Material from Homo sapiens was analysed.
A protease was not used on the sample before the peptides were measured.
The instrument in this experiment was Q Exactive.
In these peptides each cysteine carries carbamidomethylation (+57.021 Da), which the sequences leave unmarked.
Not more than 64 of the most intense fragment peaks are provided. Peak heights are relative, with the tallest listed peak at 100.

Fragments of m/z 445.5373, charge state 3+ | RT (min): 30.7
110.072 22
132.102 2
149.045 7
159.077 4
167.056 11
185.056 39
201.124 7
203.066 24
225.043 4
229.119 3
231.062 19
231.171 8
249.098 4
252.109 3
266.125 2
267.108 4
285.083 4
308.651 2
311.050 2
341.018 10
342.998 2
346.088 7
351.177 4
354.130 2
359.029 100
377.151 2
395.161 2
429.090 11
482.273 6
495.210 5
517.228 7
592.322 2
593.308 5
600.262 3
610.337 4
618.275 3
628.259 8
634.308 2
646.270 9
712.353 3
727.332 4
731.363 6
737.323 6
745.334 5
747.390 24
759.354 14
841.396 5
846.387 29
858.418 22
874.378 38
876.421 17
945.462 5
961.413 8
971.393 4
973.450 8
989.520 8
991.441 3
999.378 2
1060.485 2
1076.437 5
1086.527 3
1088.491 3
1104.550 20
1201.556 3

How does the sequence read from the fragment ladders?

Precursor m/z 445.5373, charge 3+, neutral mass 1333.590 Da.

Stepping through the y ions from the C-terminus, beginning from water plus a proton (19.018):
y1 132.102: +113.084 = L/I
y2 231.171: +99.069 = V
y 482.273: +251.102 = a gap consistent with H + N
y 610.337: +128.064 = Q
y 747.390: +137.053 = H
y 876.421: +129.031 = E
y 989.520: +113.099 = L/I
y 1104.550: +115.030 = D
Going from the last y ion to the whole peptide (MH+): 230.05 = a mass that would fit D + D

From the N-terminus, the b series, with one proton (1.007) as its origin:
b2 231.062: +230.055 = a mass that would fit D + D
b3 346.088: +115.026 = D

What the steps support is <230.055>DLEHQ<251.102>VL; they leave the rest open. Each L may be isoleucine.

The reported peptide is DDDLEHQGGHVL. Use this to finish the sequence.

Gap 230.055 -> DD (230.054)
Gap 251.102 -> GGH (251.102)
The peptide's calculated mass is 1333.590 Da.

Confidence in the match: confident
Interpreted peaks: 132.102 = y1; 231.171 = y2; 482.273 = y5; 610.337 = y6; 747.390 = y7; 876.421 = y8; 989.520 = y9; 1104.550 = y10; 231.062 = b2; 346.088 = b3; 593.308 = y6-NH3; 858.418 = y8-H2O; 1086.527 = y10-H2O; 1201.556 = y11-H2O; 203.066 = a2; 252.109 = int(GGH); 351.177 = int(GGHV); 110.072 = H immonium